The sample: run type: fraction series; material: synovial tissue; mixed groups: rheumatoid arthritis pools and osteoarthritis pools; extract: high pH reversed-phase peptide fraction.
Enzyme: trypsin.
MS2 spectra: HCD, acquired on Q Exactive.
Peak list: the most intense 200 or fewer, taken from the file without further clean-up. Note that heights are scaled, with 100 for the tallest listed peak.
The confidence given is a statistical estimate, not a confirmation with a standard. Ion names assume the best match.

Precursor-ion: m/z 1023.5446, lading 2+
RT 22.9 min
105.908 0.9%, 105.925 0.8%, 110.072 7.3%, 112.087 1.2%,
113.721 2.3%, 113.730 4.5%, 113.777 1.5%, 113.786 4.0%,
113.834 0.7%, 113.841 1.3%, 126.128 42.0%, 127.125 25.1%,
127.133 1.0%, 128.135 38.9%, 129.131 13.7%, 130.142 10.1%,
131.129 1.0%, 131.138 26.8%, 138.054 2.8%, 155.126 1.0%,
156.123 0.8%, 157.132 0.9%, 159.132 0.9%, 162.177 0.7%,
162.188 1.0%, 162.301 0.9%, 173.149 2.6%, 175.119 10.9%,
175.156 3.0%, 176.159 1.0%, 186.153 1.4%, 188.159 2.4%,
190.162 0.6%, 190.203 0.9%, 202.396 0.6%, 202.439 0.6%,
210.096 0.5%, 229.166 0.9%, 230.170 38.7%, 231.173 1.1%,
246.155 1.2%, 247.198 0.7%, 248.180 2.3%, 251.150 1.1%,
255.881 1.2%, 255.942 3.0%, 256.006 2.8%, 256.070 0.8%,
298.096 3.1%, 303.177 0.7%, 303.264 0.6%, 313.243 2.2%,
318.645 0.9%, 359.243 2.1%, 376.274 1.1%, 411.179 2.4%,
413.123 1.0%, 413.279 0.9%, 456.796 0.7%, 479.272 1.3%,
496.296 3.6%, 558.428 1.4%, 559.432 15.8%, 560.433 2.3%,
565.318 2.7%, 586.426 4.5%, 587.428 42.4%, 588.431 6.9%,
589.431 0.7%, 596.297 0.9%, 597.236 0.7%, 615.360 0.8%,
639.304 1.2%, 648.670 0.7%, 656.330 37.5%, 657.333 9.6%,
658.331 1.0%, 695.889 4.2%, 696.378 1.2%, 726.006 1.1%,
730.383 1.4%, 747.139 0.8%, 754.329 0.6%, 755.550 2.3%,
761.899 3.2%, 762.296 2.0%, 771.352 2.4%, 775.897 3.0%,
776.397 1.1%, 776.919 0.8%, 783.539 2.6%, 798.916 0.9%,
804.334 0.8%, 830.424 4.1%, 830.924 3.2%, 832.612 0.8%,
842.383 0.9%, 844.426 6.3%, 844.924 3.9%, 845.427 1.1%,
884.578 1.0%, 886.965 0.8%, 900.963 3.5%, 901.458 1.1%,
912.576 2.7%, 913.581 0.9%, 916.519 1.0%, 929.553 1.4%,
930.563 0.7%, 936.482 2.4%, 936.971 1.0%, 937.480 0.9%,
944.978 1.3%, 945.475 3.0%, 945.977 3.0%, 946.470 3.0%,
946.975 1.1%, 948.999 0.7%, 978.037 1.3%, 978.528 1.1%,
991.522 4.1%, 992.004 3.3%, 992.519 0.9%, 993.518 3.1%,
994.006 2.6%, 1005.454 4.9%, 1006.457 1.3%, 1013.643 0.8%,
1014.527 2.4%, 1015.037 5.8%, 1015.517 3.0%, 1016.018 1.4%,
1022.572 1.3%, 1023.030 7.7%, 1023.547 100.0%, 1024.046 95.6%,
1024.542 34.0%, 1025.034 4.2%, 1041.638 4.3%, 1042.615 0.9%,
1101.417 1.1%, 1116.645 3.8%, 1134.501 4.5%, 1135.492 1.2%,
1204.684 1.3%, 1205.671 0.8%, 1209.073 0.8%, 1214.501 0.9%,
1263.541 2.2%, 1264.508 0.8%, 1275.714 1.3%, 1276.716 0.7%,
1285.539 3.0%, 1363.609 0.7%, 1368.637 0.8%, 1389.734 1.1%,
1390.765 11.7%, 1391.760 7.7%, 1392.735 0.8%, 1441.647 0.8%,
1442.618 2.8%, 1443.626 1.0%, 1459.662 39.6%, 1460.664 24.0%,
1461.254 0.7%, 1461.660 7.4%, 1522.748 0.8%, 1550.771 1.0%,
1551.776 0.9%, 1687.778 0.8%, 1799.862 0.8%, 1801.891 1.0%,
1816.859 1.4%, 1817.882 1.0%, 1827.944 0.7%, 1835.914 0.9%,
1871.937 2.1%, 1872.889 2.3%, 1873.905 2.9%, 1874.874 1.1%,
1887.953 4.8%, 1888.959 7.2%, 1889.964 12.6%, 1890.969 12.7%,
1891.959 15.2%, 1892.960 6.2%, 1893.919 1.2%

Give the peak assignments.
175.119 y(1)
246.155 y(2)
359.243 y(3)
496.296 y(4)
656.330 y(5)
771.352 y(6)
842.383 y(7)
1005.454 y(8)
1134.501 y(9)
1263.541 y(10)
1459.662 y(12)
587.428 b(1)
783.539 b(3)
912.576 b(4)
1041.638 b(5)
1204.684 b(6)
1275.714 b(7)
1390.765 b(8)
695.889 b(8)^2
1550.771 b(9)
775.897 b(9)^2
844.426 b(10)^2
900.963 b(11)^2
1871.937 b(12)
936.482 b(12)^2
479.272 y(4)-NH3
639.304 y(5)-NH3
754.329 y(6)-NH3
1441.647 y(12)-H2O
1442.618 y(12)-NH3
559.432 a(1)
755.550 a(3)
1014.527 p-H2O^2
1015.037 p-NH3^2
1023.547 p^2
251.150 int. HL
298.096 int. C[+57.0215]H
411.179 int. C[+57.0215]HL
413.123 int. N[+0.9840]C[+57.0215]H
110.072 imm(H)
112.087 imm(R-NH3)
230.170 intact tag
126.128 tag reporter
127.125 tag reporter
127.133 tag reporter
128.135 tag reporter
129.131 tag reporter
130.142 tag reporter
131.138 tag reporter
231.173 intact tag M+1
560.433 a(1) M+1
588.431 b(1) M+1
589.431 b(1) M+2
657.333 y(5) M+1
658.331 y(5) M+2
776.397 b(9)^2 M+1
844.924 b(10)^2 M+1
845.427 b(10)^2 M+2
901.458 b(11)^2 M+1
913.581 b(4) M+1
1006.457 y(8) M+1
1024.046 p^2 M+1
1024.542 p^2 M+2
1025.034 p^2 M+3
1276.716 b(7) M+1
1391.760 b(8) M+1
1443.626 y(12)-NH3 M+1
1460.664 y(12) M+1
1461.660 y(12) M+2
1551.776 b(9) M+1

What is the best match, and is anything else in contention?
[+229.1629]-K[+229.1629]PVEEYAN[+0.9840]C[+57.0215]HLAR (very strong)